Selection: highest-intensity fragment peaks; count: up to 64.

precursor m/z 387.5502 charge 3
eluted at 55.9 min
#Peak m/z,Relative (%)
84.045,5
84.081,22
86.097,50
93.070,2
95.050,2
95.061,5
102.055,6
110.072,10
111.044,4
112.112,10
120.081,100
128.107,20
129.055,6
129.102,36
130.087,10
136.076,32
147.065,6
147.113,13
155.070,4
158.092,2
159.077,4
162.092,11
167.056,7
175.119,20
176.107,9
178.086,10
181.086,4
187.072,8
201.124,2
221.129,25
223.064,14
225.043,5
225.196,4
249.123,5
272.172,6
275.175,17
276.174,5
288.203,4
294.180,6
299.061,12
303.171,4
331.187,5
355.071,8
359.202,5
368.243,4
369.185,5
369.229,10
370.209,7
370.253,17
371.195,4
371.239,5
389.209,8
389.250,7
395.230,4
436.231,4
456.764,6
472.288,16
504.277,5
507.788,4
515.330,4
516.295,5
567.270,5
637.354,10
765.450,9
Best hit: FTFKELTFK - high, 99%
Mods: none
Formula: C58H85N11O14
Theoretical neutral mass: 1159.6277 Da
Precursor mass error: +0.9 ppm
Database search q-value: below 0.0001
Observed mass: 1159.629 Da
Order not fixed by the main ion series: F1-T2, E5-L6
Interpreted peaks:
mz,ion
120.081,immonium F
86.097,immonium L/I
129.102,y1-H2O
221.129,a2
84.081,immonium K-NH3
147.113,y1
130.087,y1-NH3
637.354,y5
765.450,y6
102.055,immonium E
456.764,y7^2+
294.180,y2
249.123,b2
84.045,immonium E-H2O
395.230,y3

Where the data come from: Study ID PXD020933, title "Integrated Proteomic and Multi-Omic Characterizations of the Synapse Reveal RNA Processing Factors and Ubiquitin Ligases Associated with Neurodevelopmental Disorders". Species in the dataset: Homo sapiens and Mus musculus. The sample: strain: hiPSC-derived induced neurons; material: induced neurons; time: 3 weeks; extract: postsynaptic density fraction. Protease for the digest: trypsin. Spectra from Q Exactive, fragmentation method HCD.